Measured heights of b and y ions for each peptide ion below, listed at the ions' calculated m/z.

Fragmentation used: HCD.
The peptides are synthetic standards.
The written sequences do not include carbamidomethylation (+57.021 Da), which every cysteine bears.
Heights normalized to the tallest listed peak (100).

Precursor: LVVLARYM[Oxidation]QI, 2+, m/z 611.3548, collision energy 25
1) 132.102 2.2 = y1
2) 213.160 100.0 = b2
3) 260.160 10.7 = y2
4) 312.228 43.1 = b3
5) 407.196 4.4 = y3
6) 425.312 6.1 = b4
7) 455.744 2.8 = y7++
8) 481.778 1.8 = b8++
9) 496.349 2.9 = b5
10) 505.279 22.0 = y8++
11) 545.807 4.9 = b9++
12) 554.813 2.6 = y9++
13) 570.259 3.4 = y4
14) 652.450 9.4 = b6
15) 726.360 13.1 = y5
16) 797.397 52.6 = y6
17) 815.514 5.1 = b7
18) 910.482 61.3 = y7
19) 962.549 19.1 = b8
20) 1009.550 100.0 = y8
21) 1090.608 4.9 = b9
22) 1108.618 5.4 = y9

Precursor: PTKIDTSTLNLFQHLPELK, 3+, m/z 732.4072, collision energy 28
1) 147.113 43.8 = y1
2) 199.108 34.1 = b2
3) 260.197 76.4 = y2
4) 327.203 42.5 = b3
5) 368.721 9.6 = y6++
6) 389.239 3.2 = y3
7) 422.724 1.6 = b8++
8) 432.751 2.2 = y7++
9) 440.287 42.3 = b4
10) 479.266 1.9 = b9++
11) 486.292 100.0 = y4
12) 506.285 15.4 = y8++
13) 536.288 22.7 = b10++
14) 555.314 19.1 = b5
15) 562.827 11.0 = y9++
16) 592.830 18.4 = b11++
17) 599.376 28.3 = y5
18) 619.848 15.9 = y10++
19) 656.361 6.6 = b6
20) 666.364 74.7 = b12++
21) 676.390 8.6 = y11++
22) 726.914 5.7 = y12++
23) 730.393 7.1 = b13++
24) 736.435 41.7 = y6
25) 743.393 5.5 = b7
26) 770.430 15.2 = y13++
27) 798.923 24.6 = b14++
28) 820.954 28.8 = y14++
29) 844.441 7.8 = b8
30) 855.465 48.6 = b15++
31) 864.494 34.4 = y7
32) 878.467 70.3 = y15++
33) 903.991 2.6 = b16++
34) 935.009 86.4 = y16++
35) 957.525 10.8 = b9
36) 968.512 49.1 = b17++
37) 999.057 43.6 = y17++
38) 1011.562 48.0 = y8
39) 1025.054 15.5 = b18++
40) 1049.581 18.2 = y18++
41) 1071.568 13.2 = b10
42) 1124.646 7.0 = y9
43) 1184.652 7.2 = b11
44) 1238.689 13.9 = y10
45) 1459.779 2.4 = b13

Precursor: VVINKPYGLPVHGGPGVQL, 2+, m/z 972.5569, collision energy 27
1) 132.102 3.3 = y1
2) 199.144 33.3 = b2
3) 260.160 6.2 = y2
4) 312.228 10.9 = b3
5) 426.271 12.8 = b4
6) 513.303 14.8 = y5
7) 554.366 6.6 = b5
8) 570.325 7.4 = y6
9) 627.346 8.0 = y7
10) 651.419 3.3 = b6
11) 659.388 5.2 = b12++
12) 759.925 11.5 = y15++
13) 764.405 25.9 = y8
14) 793.446 5.4 = b16++
15) 816.946 13.4 = y16++
16) 842.980 17.1 = b17++
17) 873.489 21.7 = y17++
18) 960.526 39.2 = y10
19) 984.588 12.7 = b9
20) 1073.610 5.1 = y11
21) 1130.632 11.8 = y12
22) 1293.695 5.3 = y13
23) 1317.768 11.4 = b12
24) 1390.748 100.0 = y14
25) 1431.811 7.2 = b14
26) 1518.843 5.8 = y15
27) 1632.886 4.1 = y16

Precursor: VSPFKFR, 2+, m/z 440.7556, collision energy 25
1) 175.119 0.7 = y1
2) 187.108 10.4 = b2
3) 284.160 0.1 = b3
4) 299.179 0.7 = y4++
5) 322.187 1.5 = y2
6) 347.705 100.0 = y5++
7) 353.700 0.1 = b6++
8) 391.221 27.9 = y6++
9) 431.229 0.2 = b4
10) 450.282 4.6 = y3
11) 597.351 5.2 = y4
12) 694.404 24.9 = y5
13) 706.392 0.1 = b6
14) 781.436 2.7 = y6